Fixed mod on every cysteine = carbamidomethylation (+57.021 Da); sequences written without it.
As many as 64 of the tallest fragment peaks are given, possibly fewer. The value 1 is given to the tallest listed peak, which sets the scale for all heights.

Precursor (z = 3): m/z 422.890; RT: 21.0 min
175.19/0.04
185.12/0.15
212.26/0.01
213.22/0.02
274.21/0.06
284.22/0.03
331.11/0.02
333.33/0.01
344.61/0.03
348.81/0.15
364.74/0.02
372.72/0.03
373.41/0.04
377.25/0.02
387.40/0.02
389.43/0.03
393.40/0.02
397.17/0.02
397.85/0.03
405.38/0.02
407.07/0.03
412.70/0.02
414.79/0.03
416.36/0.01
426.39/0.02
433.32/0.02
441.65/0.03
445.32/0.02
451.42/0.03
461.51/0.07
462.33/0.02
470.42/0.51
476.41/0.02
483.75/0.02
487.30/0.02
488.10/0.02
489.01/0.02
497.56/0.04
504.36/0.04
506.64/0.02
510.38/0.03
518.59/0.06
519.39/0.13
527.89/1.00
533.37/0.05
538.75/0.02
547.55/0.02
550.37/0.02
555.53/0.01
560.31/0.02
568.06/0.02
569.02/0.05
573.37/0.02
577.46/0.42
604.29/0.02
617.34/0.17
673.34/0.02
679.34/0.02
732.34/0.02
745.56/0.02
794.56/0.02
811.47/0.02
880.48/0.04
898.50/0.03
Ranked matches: {"IVDGADEVHRR": "70%", "LVDGADEVHRR": "25%"}
Assignments (best match):
mz,ion
175.19,y1
348.81,y5^2
441.65,y7^2
470.42,y8^2
527.89,y9^2
577.46,y10^2
213.22,b2
550.37,y4-NH3
185.12,a2

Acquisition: Recorded for this sample: run type: fraction series; organism: Candidatus Nanohaloarchaeum antarcticus with Halorubrum lacusprofundi (enrichment co-culture); material: cells (whole cell protein extract); extract: SDS-PAGE gel slice, in-gel trypsin digest; fraction: gel slice below 52 kDa. For digestion, trypsin was used. Mass spectrometer used: Orbitrap Fusion Lumos. Fragment tolerance: 0.5 m/z.